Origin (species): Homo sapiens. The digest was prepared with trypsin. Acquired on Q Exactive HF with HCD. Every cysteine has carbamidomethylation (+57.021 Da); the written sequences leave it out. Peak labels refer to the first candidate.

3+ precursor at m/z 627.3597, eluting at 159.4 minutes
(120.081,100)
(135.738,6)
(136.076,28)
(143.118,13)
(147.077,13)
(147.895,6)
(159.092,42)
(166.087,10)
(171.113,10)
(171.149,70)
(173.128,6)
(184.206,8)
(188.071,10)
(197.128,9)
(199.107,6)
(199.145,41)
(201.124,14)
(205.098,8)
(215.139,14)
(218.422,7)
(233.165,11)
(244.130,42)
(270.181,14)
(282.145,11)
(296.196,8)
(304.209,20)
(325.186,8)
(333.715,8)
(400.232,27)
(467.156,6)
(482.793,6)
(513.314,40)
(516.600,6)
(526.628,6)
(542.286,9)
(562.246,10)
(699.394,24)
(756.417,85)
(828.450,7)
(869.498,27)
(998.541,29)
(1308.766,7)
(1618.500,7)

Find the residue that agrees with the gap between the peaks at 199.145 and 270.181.
Delta = 71.036; match: alanine (A) (residue mass 71.037).

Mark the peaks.
147.077 [y1 +Q]; 244.130 [y2 +P]; 400.232 [y3 +R]; 513.314 [y4 +L]; 699.394 [y5 +W]; 756.417 [y6 +G]; 869.498 [y7 +L]; 998.541 [y8 +E]; 199.145 [b2 +VV]; 270.181 [b3 +A]; 171.149 [a2]; 143.118 [int. VA-CO]; 171.113 [int. VA]; 173.128 [int. VT-CO]; 197.128 [int. TL-H2O]; 199.107 [int. TP]; 201.124 [int. VT]; 215.139 [int. TL]; 542.286 [int. PTTLE]; 159.092 [Imm-W]

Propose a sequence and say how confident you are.
VVAVTPTTLELGWLRPQ
Confidence in the match: 99%
Other candidates: nothing close

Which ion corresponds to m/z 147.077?
The m/z 147.077 peak is y1, meaning the last residue (Q), charge 1+.